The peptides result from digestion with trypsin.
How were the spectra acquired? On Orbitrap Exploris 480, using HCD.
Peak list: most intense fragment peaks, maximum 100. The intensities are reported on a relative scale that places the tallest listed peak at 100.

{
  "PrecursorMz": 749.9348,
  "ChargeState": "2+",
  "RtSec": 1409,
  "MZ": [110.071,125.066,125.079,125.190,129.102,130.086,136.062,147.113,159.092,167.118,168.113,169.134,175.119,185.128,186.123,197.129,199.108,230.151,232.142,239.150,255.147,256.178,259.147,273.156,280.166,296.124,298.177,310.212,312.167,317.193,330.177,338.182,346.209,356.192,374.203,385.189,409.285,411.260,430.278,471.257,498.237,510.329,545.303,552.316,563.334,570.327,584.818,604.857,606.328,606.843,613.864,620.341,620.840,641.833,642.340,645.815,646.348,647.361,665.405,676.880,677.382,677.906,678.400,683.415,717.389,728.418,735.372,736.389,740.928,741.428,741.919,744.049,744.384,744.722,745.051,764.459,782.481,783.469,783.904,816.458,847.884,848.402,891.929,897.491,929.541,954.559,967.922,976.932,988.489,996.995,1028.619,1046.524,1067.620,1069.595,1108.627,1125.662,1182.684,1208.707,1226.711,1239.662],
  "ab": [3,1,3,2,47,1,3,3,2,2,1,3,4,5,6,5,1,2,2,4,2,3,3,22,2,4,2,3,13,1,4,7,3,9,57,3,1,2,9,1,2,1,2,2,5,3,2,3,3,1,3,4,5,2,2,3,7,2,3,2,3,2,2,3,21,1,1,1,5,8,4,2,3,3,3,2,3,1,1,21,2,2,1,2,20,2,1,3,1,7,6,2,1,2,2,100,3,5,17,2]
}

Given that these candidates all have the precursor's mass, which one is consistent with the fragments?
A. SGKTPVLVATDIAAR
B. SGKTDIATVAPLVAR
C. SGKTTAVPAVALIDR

Choice A, SGKTPVLVATDIAAR. How many b and y ions does each candidate match? 23 for A, 8 for B and 8 for C.

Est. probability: 99%
Interpreted peaks:
175.12 y1
317.19 y3
430.28 y4
545.30 y5
646.35 y6
717.39 y7
816.46 y8
929.54 y9
1028.62 y10
1125.66 y11
563.33 y11++
1226.71 y12
613.86 y12++
677.91 y13++
273.16 b3
374.20 b4
471.26 b5
570.33 b6
683.42 b7
782.48 b8
954.56 b10
1069.60 b11
1182.68 b12
1108.63 y11-NH3
1208.71 y12-H2O
604.86 y12-H2O++
255.15 b3-H2O
356.19 b4-H2O
552.32 b6-H2O
665.41 b7-H2O
764.46 b8-H2O
346.21 a4
740.93 parent-H2O++
741.43 parent-NH3++
169.13 int(PV-CO)
185.13 int(IA)
186.12 int(GK)
197.13 int(PV)
199.11 int(TP)
230.15 int(KT)
280.17 int(TPV-H2O)
298.18 int(TPV)
310.21 int(PVL)
411.26 int(TPVL)